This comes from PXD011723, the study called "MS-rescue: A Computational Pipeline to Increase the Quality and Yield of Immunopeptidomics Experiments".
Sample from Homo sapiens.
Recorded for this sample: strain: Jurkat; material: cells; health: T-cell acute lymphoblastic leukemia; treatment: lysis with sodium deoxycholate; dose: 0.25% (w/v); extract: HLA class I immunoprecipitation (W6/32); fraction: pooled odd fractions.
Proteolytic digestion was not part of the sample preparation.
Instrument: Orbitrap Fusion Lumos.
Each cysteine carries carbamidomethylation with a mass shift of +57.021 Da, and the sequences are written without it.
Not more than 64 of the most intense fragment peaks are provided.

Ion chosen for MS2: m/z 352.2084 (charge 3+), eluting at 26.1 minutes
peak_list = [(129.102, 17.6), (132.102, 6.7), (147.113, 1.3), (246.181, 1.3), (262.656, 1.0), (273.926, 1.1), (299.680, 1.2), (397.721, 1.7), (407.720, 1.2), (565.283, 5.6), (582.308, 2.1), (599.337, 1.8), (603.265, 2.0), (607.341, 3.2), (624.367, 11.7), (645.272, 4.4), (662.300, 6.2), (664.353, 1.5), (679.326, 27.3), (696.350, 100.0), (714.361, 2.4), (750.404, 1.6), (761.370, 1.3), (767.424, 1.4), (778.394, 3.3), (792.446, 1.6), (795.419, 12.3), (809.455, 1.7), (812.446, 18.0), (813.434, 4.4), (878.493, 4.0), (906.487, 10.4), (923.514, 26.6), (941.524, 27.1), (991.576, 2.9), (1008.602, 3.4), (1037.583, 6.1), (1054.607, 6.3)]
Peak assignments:
696.35 → b6
679.33 → b6-17
923.51 → b8
795.42 → b7
906.49 → b8-17
132.10 → y1
1054.61 → p
778.39 → b7-17
582.31 → int PRRGD
767.42 → a7
262.66 → b4^2
Leading candidate: NPRRGDVKL, 98%
Chemical formula: C44H79N17O13
Calculated mass: 1053.6043 Da
Precursor error: -0.9 ppm
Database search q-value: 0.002
Protein match: Protein angel homolog 1 (ANGEL1, Q9UNK9)
Residues: 396-404
Organism: Homo sapiens
Neutral mass: 1053.603 Da
Residues whose order the peaks leave open: N1-R4, G5-D6